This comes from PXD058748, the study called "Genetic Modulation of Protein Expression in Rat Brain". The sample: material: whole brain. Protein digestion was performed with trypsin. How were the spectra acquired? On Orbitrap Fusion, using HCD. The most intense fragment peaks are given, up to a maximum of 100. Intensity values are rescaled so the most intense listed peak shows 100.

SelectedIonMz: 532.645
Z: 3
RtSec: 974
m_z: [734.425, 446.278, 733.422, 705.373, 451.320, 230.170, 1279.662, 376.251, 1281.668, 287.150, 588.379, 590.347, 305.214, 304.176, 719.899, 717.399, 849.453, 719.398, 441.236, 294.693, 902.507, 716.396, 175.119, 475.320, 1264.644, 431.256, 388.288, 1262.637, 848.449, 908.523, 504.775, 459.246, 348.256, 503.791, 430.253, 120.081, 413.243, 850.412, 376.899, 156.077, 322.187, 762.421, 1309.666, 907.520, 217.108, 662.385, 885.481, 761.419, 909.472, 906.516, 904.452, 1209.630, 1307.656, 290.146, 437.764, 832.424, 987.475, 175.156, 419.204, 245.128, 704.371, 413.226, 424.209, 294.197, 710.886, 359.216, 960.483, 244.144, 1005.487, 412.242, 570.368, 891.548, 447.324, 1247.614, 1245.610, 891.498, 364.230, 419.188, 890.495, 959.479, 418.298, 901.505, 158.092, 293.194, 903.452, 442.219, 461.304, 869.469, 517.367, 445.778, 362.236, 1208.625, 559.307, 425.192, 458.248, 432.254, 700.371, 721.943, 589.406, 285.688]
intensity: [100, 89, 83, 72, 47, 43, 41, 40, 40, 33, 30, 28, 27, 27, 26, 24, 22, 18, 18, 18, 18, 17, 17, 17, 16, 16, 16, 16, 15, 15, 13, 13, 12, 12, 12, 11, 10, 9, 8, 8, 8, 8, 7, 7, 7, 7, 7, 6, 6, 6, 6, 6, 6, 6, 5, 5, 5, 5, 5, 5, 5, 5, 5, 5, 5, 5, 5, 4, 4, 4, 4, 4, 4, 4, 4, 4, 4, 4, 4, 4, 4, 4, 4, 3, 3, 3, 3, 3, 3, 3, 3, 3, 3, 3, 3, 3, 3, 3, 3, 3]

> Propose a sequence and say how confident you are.
[TMTpro]-AVDDFRHK[TMTpro]
Certainty: 0.95
Not ruled out: none close

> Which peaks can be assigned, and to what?
120.08 is immonium F; 294.69 is y(2)++; 305.21 is whole tag; 348.26 is a(1); 364.23 is y(3)-NH3++; 376.25 is b(1); 419.20 is int(DFR); 437.76 is y(4)-NH3++; 441.24 is int(FRH); 446.28 is y(4)++; 447.32 is a(2); 451.32 is y(1); 475.32 is b(2); 503.79 is y(5)++; 504.78 is b(6)++; 570.37 is y(2)-H2O; 588.38 is y(2); 590.35 is b(3); 705.37 is b(4); 891.55 is y(4)

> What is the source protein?
V-type proton ATPase subunit C 1 (Atp6v1c1, Q5FVI6), residues 233 to 240; the same sequence is also encoded elsewhere (other genes: 1).

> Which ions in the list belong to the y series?
y1, y2, y4 and y5.

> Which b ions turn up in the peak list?
b1, b2, b3, b4 and b6.

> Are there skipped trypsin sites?
1 in total, after R6.